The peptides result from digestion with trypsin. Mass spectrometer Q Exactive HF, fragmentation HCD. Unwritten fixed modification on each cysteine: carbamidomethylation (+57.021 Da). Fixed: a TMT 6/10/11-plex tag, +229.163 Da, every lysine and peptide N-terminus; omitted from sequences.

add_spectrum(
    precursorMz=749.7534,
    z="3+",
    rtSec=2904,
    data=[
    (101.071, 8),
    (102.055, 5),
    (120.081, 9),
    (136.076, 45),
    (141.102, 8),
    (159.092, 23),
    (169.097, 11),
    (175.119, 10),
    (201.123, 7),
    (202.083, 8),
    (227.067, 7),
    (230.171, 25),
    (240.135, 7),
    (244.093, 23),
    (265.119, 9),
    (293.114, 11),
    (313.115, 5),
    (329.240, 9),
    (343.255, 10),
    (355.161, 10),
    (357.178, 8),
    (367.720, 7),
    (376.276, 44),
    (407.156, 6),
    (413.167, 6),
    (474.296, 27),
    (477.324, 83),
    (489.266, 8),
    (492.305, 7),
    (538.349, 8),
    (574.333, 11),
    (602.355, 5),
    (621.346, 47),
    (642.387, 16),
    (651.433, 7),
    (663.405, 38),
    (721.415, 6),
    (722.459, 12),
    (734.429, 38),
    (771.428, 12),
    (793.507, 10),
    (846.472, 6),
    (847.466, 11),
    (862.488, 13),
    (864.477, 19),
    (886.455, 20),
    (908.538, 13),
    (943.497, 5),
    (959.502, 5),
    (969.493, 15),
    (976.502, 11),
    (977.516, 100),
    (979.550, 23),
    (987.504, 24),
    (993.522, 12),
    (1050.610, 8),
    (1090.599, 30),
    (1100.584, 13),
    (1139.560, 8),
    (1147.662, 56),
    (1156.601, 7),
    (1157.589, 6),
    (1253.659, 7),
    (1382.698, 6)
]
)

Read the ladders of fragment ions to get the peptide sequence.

Neutral mass 2246.238 Da (precursor m/z 749.7534, 3+).

y-ion ladder, read starting at the C-terminus, from H2O plus a proton (19.018):
y1 175.119: +156.101 = R
y ion 538.349: +363.230 = a gap that this step does not resolve
y ion 651.433: +113.084 = L/I
y ion 793.507: +142.074 = tentatively A + A
y ion 908.538: +115.031 = D
y ion 1050.610: +142.072 = tentatively A + A
y ion 1147.662: +97.052 = P
MH+ - last y ion: 1099.58 = a gap that this step does not resolve

Series: b; read from: N-terminus; start: a proton (1.007):
b2 474.296: +473.289 = a gap consistent with F + P, or L/I + M, after taking off the terminal +229.16
b4 642.387: +168.091 = a gap consistent with A + P
b5 771.428: +129.041 = E
b6 886.455: +115.027 = D
b7 987.504: +101.049 = T
b8 1100.584: +113.080 = L/I

Result: <473.289><168.091>EDTLP<142.072>D<142.074>L<363.230>R, incomplete where a mass is shown. Each L may be isoleucine.

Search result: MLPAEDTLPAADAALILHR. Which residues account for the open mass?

(tmt)-ML weighs 473.287, for the gap of 473.289.
PA weighs 168.090, for the gap of 168.091.
AA weighs 142.074, for the gap of 142.072.
AA weighs 142.074, for the gap of 142.074.
ILH weighs 363.227, for the gap of 363.230.
The peptide's calculated mass is 2246.230 Da.

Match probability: 99%
Fragment assignments:
  102.055 E immonium
  175.119 y1+
  230.171 whole tag
  240.135 internal-PAA
  355.161 internal-PAAD
  413.167 internal-PAED
  474.296 b2+
  538.349 y4+
  574.333 y11++
  642.387 b4+
  651.433 y5+
  771.428 b5+
  793.507 y7+
  886.455 b6+
  908.538 y8+
  969.493 b7-H2O+
  987.504 b7+
  1050.610 y10+
  1100.584 b8+
  1147.662 y11+